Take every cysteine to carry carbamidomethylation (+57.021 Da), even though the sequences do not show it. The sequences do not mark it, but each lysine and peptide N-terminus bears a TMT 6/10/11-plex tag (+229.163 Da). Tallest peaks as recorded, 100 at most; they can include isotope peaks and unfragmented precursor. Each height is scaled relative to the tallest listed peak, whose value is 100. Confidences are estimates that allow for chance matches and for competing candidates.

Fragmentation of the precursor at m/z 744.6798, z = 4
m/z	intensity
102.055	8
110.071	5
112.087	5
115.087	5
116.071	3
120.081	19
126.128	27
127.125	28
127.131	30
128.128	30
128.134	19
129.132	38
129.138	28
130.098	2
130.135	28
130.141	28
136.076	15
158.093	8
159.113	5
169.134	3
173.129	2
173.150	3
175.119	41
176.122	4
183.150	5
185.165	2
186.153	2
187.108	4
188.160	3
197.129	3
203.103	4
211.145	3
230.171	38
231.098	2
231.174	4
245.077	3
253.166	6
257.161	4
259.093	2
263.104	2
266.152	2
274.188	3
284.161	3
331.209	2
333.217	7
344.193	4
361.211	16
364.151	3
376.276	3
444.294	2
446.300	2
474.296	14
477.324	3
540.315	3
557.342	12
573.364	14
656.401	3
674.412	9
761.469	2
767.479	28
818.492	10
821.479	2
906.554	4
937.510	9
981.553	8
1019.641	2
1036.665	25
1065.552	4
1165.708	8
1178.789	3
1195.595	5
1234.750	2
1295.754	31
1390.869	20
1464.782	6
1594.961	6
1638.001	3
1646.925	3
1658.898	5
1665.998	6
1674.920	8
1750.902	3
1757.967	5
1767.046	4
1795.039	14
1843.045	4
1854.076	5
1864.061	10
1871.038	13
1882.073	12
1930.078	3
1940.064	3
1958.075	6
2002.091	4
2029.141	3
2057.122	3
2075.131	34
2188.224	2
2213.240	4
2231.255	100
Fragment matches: 102.055 = immonium E, 112.087 = immonium R-NH3, 120.081 = immonium F, 126.128 = reporter, 127.125 = reporter, 127.131 = reporter, 128.128 = reporter, 128.134 = reporter, 129.132 = reporter, 129.138 = reporter, 130.135 = reporter, 130.141 = reporter, 136.076 = immonium Y, 158.093 = y1-NH3, 175.119 = y1, 176.122 = y1+i, 230.171 = tag ion, 231.174 = tag ion+i, 257.161 = y2-NH3, 274.188 = y2, 331.209 = y3, 444.294 = y4, 761.469 = y7, 818.492 = y8, 981.553 = y9, 1178.789 = b4, 1390.869 = b6, 1594.961 = b8, 1638.001 = a9, 1665.998 = b9, 1767.046 = a10, 1795.039 = b10, 1854.076 = a11, 1864.061 = b11-H2O, 1882.073 = b11
Best match: KSFKPDFGAESIYGGFLLGVR
How sure: high, 99%
Chemical formula: C132[13C]12H222N29[15N]3O35 | Monoisotopic mass: 2974.6889 Da | Precursor error: +0.4 ppm | Matched intensity: 51% | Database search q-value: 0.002 | Protein match: Coatomer subunit beta' (COPB2, P35606) | Precursor neutral mass: 2974.690 Da

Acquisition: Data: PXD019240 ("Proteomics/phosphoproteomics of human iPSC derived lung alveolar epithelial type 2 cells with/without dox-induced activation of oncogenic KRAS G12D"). The sample was sourced from Homo sapiens. Conditions of this sample: strain: iPSC line with NKX2-1 GFP and SFTPC tdTomato reporters; material: iPSC-derived alveolar epithelial type 2 cells; genotype: doxycycline-inducible KRAS G12D in AAVS1; extract: whole proteome; tmt mix: doxycycline vs vehicle. The sample was digested using trypsin. Run on Q Exactive HF-X. Fragments with a clear isotope pattern were recalculated as singly charged ions.